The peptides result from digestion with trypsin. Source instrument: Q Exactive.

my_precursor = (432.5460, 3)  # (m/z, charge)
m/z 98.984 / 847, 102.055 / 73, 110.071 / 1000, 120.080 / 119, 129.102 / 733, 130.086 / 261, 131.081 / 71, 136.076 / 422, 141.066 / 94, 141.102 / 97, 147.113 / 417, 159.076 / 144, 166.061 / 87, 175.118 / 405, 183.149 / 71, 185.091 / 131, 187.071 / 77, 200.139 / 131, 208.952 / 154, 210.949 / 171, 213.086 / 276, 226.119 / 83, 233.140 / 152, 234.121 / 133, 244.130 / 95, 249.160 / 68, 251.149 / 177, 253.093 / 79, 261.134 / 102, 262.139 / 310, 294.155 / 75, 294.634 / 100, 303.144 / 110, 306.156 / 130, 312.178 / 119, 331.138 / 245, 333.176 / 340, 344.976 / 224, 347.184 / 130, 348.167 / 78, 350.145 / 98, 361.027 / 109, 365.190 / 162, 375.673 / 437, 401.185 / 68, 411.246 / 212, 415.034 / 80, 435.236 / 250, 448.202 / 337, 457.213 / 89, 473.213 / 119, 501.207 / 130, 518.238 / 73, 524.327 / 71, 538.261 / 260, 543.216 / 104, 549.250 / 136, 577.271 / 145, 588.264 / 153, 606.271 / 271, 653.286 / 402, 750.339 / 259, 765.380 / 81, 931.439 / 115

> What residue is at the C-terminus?
Lysine (K).

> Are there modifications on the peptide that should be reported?
The answer is no.

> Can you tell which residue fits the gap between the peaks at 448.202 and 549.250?
The gap comes to 101.048. The residue that fits is threonine (T), residue mass 101.048.

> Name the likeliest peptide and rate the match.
{"NLHPDLGTDADK": "high, 99%"}

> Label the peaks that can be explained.
m/z 110.071: imm H
m/z 129.102: y1-H2O
m/z 147.113: y1
m/z 333.176: y3
m/z 448.202: y4
m/z 262.139: y2
m/z 606.271: y6
m/z 130.086: y1-NH3
m/z 365.190: b3
m/z 588.264: y6-H2O
m/z 577.271: b5
m/z 549.250: y5
m/z 200.139: a2
m/z 347.184: b3-H2O
m/z 931.439: y9
m/z 294.634: y6-H2O^2+
m/z 350.145: int HPD
m/z 244.130: y2-H2O
m/z 457.213: y9-H2O^2+
m/z 348.167: b3-NH3

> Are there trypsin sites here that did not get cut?
No, none.

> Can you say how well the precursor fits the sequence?
Compared with the calculated m/z (432.5457), the error amounts to +0.6 ppm.

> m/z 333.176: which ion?
m/z 333.176 corresponds to y3, i.e. the last 3 residues (ADK), charge 1+.